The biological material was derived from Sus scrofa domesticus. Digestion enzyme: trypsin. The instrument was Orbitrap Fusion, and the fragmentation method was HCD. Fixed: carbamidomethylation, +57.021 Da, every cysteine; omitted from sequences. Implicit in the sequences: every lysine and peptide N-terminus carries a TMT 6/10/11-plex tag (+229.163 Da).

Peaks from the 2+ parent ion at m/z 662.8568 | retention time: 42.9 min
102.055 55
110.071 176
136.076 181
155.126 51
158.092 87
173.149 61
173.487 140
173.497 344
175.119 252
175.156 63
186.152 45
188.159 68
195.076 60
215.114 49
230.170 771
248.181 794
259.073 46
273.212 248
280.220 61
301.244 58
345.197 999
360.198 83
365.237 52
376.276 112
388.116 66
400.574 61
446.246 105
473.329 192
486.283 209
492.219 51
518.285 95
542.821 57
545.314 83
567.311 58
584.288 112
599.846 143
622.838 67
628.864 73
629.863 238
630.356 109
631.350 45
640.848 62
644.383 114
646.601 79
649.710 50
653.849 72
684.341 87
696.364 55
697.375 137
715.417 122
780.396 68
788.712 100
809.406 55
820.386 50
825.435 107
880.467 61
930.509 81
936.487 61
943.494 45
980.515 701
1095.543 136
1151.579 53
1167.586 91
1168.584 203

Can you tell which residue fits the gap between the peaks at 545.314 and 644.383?
For a gap of 99.069, the match is valine (V), with residue mass 99.068.

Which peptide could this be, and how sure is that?
N(deam)TVVATGGYGR
Chance of being right: 99%
Close rivals: none close

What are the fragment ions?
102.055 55 ?
110.071 176 ?
136.076 181 Imm-Y
155.126 51 ?
158.092 87 y1-NH3
173.149 61 ?
173.487 140 ?
173.497 344 ?
175.119 252 y1
175.156 63 ?
186.152 45 ?
188.159 68 ?
195.076 60 ?
215.114 49 y2-NH3
230.170 771 whole tag
248.181 794 ?
259.073 46 ?
273.212 248 ?
280.220 61 ?
301.244 58 ?
345.197 999 b1
360.198 83 ?
365.237 52 ?
376.276 112 ?
388.116 66 ?
400.574 61 ?
446.246 105 b2
473.329 192 ?
486.283 209 ?
492.219 51 y5-NH3
518.285 95 ?
542.821 57 ?
545.314 83 b3
567.311 58 ?
584.288 112 ?
599.846 143 ?
622.838 67 ?
628.864 73 ?
629.863 238 ?
630.356 109 ?
631.350 45 ?
640.848 62 ?
644.383 114 b4
646.601 79 ?
649.710 50 ?
653.849 72 prec-H2O²⁺
684.341 87 ?
696.364 55 ?
697.375 137 ?
715.417 122 b5
780.396 68 y8
788.712 100 ?
809.406 55 ?
820.386 50 ?
825.435 107 ?
880.467 61 ?
930.509 81 b8
936.487 61 ?
943.494 45 ?
980.515 701 y10
1095.543 136 ?
1151.579 53 ?
1167.586 91 ?
1168.584 203 ?

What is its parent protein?
Succinate dehydrogenase [ubiquinone] flavoprotein subunit, mitochondrial (SDHA, Q0QF01), residues 251 to 261 (shared; other genes: 6).

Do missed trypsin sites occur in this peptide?
None were missed.